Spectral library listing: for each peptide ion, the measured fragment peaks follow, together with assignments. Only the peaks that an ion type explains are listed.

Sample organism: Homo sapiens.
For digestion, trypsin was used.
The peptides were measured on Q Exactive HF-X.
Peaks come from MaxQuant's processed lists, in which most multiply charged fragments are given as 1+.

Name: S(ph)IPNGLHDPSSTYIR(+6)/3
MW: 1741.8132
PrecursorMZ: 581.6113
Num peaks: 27
212.103 4 internal PN
251.151 1 internal LH
253.094 14 a2
269.125 7 internal PNG
280.166 1 b3-H3PO4
281.090 1 b2
294.223 2 y2
308.172 1 internal GLH
382.209 4 internal IPNG
422.217 1 internal NGLH
423.200 2 internal GLHD
457.289 3 y3
519.269 9 internal PNGLH
558.335 5 y4
634.295 31 internal PNGLHD
645.367 9 y5
811.444 1 y7-H2O
812.433 1 y7-NH3
829.452 71 y7
944.478 16 y8
1081.538 23 y9
1251.645 12 y11
1348.654 5 y12-NH3
1365.687 17 y12
1444.724 4 y13-H2O
1445.718 14 y13-NH3
1462.741 100 y13
Probability: 0.99